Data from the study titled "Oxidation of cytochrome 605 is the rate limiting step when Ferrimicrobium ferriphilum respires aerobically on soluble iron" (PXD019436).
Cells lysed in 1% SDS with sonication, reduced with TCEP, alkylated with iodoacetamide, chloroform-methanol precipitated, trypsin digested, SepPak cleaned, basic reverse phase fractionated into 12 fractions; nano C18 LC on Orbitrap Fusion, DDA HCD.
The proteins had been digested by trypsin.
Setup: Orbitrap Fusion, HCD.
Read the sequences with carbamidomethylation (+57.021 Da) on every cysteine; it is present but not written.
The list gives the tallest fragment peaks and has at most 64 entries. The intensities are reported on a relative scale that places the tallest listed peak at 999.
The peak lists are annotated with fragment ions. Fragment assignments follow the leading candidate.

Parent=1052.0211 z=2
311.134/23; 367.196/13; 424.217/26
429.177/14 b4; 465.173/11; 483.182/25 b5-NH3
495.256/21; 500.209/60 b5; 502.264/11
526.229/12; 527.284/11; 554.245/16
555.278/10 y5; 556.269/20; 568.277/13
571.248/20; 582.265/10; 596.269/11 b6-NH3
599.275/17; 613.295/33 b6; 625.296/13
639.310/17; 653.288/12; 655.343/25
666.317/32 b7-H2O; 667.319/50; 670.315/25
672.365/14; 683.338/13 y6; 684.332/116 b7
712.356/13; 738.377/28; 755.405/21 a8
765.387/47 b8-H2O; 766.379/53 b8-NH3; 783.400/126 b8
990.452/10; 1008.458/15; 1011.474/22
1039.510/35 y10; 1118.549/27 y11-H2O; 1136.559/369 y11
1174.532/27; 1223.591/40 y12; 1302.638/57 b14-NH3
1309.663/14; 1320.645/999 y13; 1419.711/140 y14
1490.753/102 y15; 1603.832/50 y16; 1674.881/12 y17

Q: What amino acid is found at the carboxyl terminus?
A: K, lysine.

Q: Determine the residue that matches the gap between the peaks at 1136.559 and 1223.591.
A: The match is serine (S): gap 87.032, residue mass 87.032.

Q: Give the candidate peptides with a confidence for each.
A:
* GDQQALAVPSPPGTTQSSAYK, 99%

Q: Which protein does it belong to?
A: Uncharacterized protein (FEAC_08730, A0A0D8FWT2), residues 194 to 214.

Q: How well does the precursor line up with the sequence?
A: The calculated m/z is 1052.0213, so the error is -0.2 ppm.